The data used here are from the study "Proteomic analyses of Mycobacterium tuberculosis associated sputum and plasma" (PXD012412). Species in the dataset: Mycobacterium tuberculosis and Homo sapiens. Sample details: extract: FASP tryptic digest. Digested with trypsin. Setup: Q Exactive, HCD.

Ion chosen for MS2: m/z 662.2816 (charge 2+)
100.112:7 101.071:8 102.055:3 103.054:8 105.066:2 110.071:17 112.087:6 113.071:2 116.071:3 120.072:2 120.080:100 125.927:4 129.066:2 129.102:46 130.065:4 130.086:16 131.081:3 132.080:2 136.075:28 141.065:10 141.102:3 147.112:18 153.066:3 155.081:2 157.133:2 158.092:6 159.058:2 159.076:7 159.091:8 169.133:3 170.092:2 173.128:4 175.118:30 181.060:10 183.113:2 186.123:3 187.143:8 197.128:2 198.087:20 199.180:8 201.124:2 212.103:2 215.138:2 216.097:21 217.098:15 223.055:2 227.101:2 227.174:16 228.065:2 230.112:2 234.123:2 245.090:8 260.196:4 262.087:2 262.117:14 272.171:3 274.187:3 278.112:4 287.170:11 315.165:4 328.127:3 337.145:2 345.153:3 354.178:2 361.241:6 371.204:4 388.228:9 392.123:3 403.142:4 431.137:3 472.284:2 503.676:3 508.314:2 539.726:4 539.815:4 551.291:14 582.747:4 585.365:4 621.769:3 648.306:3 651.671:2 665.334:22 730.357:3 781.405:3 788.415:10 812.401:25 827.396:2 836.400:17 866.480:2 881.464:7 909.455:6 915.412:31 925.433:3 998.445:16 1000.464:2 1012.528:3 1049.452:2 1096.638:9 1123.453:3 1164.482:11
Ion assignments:
- 175.12: y1
- 274.19: y2
- 388.23: y3
- 551.29: y4
- 665.33: y5
- 812.40: y6
- 915.41: y7
- 262.12: b2
- 158.09: y1-NH3
- 371.20: y3-NH3
- 648.31: y5-NH3
- 998.45: y8-CH4SO
- 245.09: b2-NH3
- 345.15: b3-CH4SO
- 392.12: b3-NH3
- 234.12: a2
- 112.09: imm(R-NH3)
- 120.08: imm(F)
- 136.08: imm(Y)
Peptide matches: {"FNM(ox)CFNYNVR": "99%"}
Modifications: oxidation on M3
Elemental formula: C58H82N16O16S2
Theoretical neutral mass: 1322.5536 Da
Error: -3.7 ppm
Matched intensity: 41%
Backbone bonds with an ion: 8 of 9
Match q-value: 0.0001
From protein: Mucin-5B (MUC5B, Q9HC84)
Location: 1866-1875
Neutral mass: 1322.549 Da